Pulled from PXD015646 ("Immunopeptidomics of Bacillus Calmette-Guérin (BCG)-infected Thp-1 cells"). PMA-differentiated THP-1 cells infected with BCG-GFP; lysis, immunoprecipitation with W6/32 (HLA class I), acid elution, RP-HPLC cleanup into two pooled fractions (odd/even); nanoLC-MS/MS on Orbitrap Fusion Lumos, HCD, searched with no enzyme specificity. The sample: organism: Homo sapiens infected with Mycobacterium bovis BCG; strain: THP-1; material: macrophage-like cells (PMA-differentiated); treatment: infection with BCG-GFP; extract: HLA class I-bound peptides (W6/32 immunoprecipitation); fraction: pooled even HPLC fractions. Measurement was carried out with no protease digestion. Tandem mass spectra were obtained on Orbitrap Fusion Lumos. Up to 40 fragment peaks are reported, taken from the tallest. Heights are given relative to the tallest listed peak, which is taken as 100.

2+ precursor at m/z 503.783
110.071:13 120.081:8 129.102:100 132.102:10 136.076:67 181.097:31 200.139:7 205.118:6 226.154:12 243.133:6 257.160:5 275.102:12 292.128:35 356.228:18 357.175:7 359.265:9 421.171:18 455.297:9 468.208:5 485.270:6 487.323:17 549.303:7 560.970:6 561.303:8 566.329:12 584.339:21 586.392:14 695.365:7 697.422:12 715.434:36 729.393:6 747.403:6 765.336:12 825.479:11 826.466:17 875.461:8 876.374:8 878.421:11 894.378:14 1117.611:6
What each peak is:
132.102 y1
359.265 y3
487.323 y5
586.392 y6
715.434 y7
292.128 b2
421.171 b3
875.461 b8
697.422 y7-H2O
825.479 y8-H2O
826.466 y8-NH3
275.102 b2-NH3
200.139 internal AK
257.160 internal GAK
356.228 internal VGAK
357.175 internal QEV
136.076 Y immonium
Peptide: YQEVGAKVL 99%
Mods: none
Chemical formula: C46H75N11O14
Share of listed intensity explained: 49%
Backbone bonds with an ion: 5 of 8
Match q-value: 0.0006
Protein: PWWP domain-containing DNA repair factor 3A (PWWP3A, Q2TAK8)
Protein positions: 636-644
Precursor neutral mass: 1005.551 Da
Order not fixed by the main ion series: Y1-Q2, G5-A6, K7-V8